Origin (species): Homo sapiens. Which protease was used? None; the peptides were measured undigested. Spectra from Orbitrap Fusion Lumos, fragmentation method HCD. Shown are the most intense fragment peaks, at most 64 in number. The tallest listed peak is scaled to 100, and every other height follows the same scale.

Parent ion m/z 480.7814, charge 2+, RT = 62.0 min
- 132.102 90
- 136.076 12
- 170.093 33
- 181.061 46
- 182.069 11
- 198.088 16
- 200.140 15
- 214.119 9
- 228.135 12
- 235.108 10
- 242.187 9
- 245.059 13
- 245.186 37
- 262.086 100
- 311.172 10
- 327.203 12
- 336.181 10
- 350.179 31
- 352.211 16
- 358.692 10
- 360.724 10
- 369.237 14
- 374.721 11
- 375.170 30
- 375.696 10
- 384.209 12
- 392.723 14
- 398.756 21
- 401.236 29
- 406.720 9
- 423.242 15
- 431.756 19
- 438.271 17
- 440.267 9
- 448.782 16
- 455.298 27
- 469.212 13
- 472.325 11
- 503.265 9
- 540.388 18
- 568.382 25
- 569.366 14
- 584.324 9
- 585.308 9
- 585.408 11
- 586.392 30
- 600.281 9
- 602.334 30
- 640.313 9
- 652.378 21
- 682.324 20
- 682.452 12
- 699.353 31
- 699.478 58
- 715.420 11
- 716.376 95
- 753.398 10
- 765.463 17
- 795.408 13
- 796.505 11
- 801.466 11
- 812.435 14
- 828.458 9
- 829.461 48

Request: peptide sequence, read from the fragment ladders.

The precursor has m/z 480.7814 and charge 2+, which gives a neutral mass of 959.548 Da.

y ladder, read from the C-terminal end, beginning with water plus a proton (19.018):
y1 132.102: +113.084 = L/I
y2 245.186: +113.084 = L/I
y(n) 586.392: +341.206 = an unresolved gap
y(n) 699.478: +113.086 = L/I
The gap from the last y ion to the whole peptide (MH+) is 261.08, which corresponds to perhaps M(+15.99) + N (order unknown)

The b series goes from the N-terminus, and its starting value is a proton (1.007):
b2 262.086: +261.079 = perhaps M(+15.99) + N (order unknown)
b3 375.170: +113.084 = L/I
b4 503.265: +128.095 = K
b5 602.334: +99.069 = V
b6 716.376: +114.042 = N
b7 829.461: +113.085 = L/I
What is left from the last b ion to MH+ less water: 113.08 = L/I

What the steps support is [261.079]LKVNLL; they leave the rest open. Any L could be I.

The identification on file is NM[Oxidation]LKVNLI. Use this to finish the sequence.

- NM[Oxidation]: calculated 261.078, observed 261.079
Whole peptide: calculated 959.547 Da, measured 959.548.

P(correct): 99%
Fragment assignments: 262.086 is b2 | 716.376 is b6 | 132.102 is y1 | 699.478 is y6 | 829.461 is b7 | 245.186 is y2 | 699.353 is b6-NH3 | 350.179 is b6-NH3²⁺ | 586.392 is y5 | 375.170 is b3 | 602.334 is b5 | 455.298 is int LKVN | 652.378 is b6-CH4SO | 765.463 is b7-CH4SO | 198.088 is b2-CH4SO | 448.782 is parent-CH4SO²⁺ | 200.140 is int NL-CO | 812.435 is b7-NH3 | 569.366 is y5-NH3 | 245.059 is b2-NH3 | 327.203 is int VNL | 228.135 is int NL | 682.452 is y6-NH3 | 801.466 is a7 | 358.692 is b6²⁺ | 311.172 is b3-CH4SO | 214.119 is int VN | 503.265 is b4 | 242.187 is int LK | 406.720 is b7-NH3²⁺ | 585.308 is b5-NH3 | 584.324 is b5-H2O